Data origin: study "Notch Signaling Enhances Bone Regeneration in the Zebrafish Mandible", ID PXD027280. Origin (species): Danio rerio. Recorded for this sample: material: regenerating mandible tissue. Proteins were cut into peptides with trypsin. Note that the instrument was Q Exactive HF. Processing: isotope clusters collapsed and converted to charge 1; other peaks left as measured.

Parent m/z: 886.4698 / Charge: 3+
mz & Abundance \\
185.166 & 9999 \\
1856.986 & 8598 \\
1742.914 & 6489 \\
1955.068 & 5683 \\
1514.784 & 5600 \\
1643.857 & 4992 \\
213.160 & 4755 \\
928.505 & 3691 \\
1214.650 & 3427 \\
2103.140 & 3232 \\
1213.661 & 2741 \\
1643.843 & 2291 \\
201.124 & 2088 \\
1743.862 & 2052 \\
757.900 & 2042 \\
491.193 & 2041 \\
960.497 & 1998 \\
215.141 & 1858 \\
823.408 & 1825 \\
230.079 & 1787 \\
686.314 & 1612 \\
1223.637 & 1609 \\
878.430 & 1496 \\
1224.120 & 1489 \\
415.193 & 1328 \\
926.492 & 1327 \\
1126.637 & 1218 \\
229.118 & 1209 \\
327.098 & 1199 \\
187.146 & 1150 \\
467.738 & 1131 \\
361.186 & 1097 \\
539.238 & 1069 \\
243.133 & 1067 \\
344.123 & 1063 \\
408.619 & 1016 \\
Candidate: VINDNFVIVEGLMSTVH[Carbamidomethyl]AITATQK [very weak]
Marked peaks: 926.49 -> y8; 1126.64 -> y10; 1213.66 -> y11; 1514.78 -> y14; 757.90 -> y14^2; 1643.84 -> y15; 1742.91 -> y16; 928.51 -> y17^2; 1955.07 -> y18; 213.16 -> b2; 539.24 -> b5-17; 686.31 -> b6-17; 185.17 -> a2; 187.15 -> int(IT-28); 201.12 -> int(TV); 215.14 -> int(IT); 229.12 -> int(VE); 230.08 -> int(ND); 344.12 -> int(NDN); 361.19 -> int(NFV); 491.19 -> int(NDNF)